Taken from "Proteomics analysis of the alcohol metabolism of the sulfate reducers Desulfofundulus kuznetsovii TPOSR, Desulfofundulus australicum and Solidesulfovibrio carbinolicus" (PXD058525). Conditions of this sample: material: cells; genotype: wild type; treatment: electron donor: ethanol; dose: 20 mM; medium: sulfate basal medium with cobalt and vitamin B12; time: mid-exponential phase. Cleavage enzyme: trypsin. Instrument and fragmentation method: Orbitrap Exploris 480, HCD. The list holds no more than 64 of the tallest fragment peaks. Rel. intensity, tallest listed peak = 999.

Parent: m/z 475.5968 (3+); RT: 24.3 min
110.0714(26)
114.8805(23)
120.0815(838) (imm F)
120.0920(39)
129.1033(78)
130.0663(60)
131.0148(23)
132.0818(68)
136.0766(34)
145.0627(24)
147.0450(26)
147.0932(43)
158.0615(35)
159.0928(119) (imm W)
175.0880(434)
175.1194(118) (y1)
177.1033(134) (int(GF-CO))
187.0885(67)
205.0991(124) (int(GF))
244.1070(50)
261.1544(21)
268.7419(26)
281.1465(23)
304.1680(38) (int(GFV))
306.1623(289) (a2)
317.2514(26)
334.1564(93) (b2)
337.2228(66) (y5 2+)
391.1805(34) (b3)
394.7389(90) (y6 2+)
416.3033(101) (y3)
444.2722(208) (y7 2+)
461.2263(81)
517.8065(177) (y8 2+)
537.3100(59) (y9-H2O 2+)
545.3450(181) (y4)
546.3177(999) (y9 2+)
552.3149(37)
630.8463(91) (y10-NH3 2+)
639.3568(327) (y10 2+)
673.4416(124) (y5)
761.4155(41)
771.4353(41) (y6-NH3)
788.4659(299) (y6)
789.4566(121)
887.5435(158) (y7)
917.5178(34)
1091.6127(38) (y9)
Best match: FWGFVDKEKIR, 0.99
PTMs: none
Calculated mass: 1423.7612 Da
Intensity explained: 77%
Observed mass: 1423.769 Da
Order not fixed by the main ion series: K9-I10